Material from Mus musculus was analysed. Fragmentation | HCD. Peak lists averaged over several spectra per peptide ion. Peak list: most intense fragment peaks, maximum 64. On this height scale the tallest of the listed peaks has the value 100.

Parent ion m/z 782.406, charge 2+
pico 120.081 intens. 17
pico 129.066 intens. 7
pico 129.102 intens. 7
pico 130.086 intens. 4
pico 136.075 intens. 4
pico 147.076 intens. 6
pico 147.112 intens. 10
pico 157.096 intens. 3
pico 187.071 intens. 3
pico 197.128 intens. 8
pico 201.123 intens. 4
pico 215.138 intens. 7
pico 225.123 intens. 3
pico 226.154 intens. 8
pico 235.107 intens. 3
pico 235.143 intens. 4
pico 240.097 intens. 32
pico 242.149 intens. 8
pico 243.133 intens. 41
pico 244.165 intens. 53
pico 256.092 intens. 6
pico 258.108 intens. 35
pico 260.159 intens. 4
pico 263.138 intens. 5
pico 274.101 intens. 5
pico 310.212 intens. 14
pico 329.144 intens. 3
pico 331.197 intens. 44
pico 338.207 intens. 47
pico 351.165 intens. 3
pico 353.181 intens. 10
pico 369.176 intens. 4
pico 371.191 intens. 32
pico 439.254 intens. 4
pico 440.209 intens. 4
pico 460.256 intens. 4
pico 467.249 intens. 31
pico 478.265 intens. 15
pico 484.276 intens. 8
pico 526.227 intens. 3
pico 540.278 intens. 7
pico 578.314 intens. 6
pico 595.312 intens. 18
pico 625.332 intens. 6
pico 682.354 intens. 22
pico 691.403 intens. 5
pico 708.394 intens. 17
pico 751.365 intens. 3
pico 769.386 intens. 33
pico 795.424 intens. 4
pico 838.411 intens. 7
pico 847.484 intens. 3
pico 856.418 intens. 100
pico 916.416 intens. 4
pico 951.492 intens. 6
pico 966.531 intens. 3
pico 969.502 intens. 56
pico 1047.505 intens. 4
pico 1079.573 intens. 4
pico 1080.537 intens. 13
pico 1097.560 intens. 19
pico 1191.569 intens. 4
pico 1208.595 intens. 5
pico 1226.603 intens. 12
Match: Q(-17.03)IIEQLSSGFFSPK 0.99
Molecular formula: C73H110N16O22
Protein: Glycogen phosphorylase, muscle form (Pygm, Q9WUB3)
Protein positions: 741-754
Assigned peaks: 147.112: y(1)+, 244.165: y(2)+, 331.197: y(3)+, 478.265: y(4)+, 625.332: y(5)+, 682.354: y(6)+, 769.386: y(7)+, 856.418: y(8)+, 969.502: y(9)+, 1097.560: y(10)+, 1226.603: y(11)+, 225.123: b(2)+, 338.207: b(3)+, 467.249: b(4)+, 595.312: b(5)+, 708.394: b(6)+, 795.424: b(7)+, 129.102: y(1)-H2O+, 130.086: y(1)-NH3+, 226.154: y(2)-H2O+, 460.256: y(4)-H2O+, 838.411: y(8)-H2O+, 951.492: y(9)-H2O+, 1080.537: y(10)-NH3+, 540.278: y(10)-H2O++, 1208.595: y(11)-H2O+, 197.128: a(2)+, 310.212: a(3)+, 439.254: a(4)+, 201.123: internal LS, 215.138: internal IE-CO, 235.107: internal FS, 240.097: internal EQ-H2O, 242.149: internal QL, 243.133: internal IE, 258.108: internal EQ, 353.181: internal IEQ-H2O, 371.191: internal IEQ, 484.276: internal IIEQ, 120.081: immonium F